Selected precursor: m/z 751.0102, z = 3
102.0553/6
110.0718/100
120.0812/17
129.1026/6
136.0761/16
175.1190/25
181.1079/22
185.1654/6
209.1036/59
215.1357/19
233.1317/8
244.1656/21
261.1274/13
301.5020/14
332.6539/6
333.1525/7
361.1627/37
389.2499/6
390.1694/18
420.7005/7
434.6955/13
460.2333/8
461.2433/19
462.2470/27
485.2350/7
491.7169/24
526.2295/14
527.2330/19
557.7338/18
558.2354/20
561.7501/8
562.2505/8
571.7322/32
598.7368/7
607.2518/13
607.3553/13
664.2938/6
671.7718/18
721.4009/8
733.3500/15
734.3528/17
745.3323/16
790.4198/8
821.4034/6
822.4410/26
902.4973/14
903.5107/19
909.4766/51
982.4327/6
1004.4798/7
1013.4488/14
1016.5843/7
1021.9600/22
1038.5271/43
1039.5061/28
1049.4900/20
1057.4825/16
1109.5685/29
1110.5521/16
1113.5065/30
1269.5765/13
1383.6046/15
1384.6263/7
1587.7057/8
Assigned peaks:
102.0553 E immonium
110.0718 H immonium
120.0812 F immonium
175.1190 y1
181.1079 a2
209.1036 b2
332.6539 b6^2+
333.1525 internal NFA
361.1627 b7^2+
389.2499 y3
434.6955 b8^2+
491.7169 b9^2+
527.2330 b5
571.7322 b10^2+
598.7368 b11-NH3^2+
607.2518 b11^2+
607.3553 y5
664.2938 b6
671.7718 b12^2+
721.4009 y6
745.3323 precursor-NH3^3+
822.4410 y7
909.4766 y8
982.4327 b9
1013.4488 y18-NH3^2+
1021.9600 y18^2+
1038.5271 y9
1057.4825 y19^2+
1109.5685 y10
1269.5765 y11
1383.6046 y12
1587.7057 y14
ID: HAGFNHGFNC(+57.02)AESTNFATIR (confidence 0.50); HAGFNHGFNC(+57.02)AESTNFATLR (confidence 0.50)
Neutral mass: 2250.009 Da

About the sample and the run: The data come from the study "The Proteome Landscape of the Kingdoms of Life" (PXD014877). Conditions of this sample: organism: Gallus gallus; fraction: high-pH fraction 7. Peptides were generated by digestion with trypsin. The mass spectrometer used was Q Exactive, with HCD as the fragmentation method.